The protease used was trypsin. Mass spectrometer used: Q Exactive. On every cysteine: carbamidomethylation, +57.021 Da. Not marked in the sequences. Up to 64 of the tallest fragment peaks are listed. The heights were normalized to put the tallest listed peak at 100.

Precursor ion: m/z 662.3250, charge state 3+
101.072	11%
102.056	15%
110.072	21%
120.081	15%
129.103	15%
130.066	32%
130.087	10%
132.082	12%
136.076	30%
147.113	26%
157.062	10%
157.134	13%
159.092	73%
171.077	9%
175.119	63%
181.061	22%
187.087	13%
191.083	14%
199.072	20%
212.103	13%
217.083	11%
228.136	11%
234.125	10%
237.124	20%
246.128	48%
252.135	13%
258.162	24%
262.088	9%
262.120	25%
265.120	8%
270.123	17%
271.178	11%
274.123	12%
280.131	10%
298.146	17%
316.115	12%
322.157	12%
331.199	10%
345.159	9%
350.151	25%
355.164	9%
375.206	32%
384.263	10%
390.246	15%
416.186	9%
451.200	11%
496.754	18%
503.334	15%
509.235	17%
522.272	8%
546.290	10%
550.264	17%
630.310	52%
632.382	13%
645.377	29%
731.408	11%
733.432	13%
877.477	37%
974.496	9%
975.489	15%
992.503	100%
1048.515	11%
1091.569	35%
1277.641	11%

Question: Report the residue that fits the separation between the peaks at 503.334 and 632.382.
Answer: Here the gap is 129.048, a match for glutamate (E) with its residue mass of 129.043.

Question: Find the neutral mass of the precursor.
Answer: From (m/z − 1.00728) × 3 we get 1983.953 Da.

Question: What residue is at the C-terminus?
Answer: Arginine [R].

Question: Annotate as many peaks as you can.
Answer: 175.12 y1 +R | 390.25 y3 +SK | 503.33 y4 +I | 632.38 y5 +E | 733.43 y6 +T | 877.48 y8 +GS | 992.50 y9 +N(deam) | 496.75 y9^2 | 1091.57 y10 +V | 546.29 y10^2 | 1277.64 y11 +W | 217.08 b2 +ES | 974.50 y9-H2O | 975.49 y9-NH3 | 199.07 b2-H2O | 102.06 a1 | 228.14 int VQ | 237.12 int TY-CO | 265.12 int TY | 322.16 int YW-CO | 350.15 int YW | 451.20 int TYW | 550.26 int TYWV | 101.07 Q immonium | 136.08 Y immonium | 159.09 W immonium

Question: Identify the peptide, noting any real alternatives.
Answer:
#1 ESVQTYWVN(deam)GSTEISKR [almost certain]

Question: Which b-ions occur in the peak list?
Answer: b2.

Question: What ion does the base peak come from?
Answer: m/z 992.503, ion y9, the last 9 residues (NGSTEISKR), charge 1+.

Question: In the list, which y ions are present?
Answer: y1, y3, y4, y5, y6, y8, y9, y10 and y11.

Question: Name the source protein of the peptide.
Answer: Uncharacterized protein (NCU09693, V5IL77), residues 6 to 22.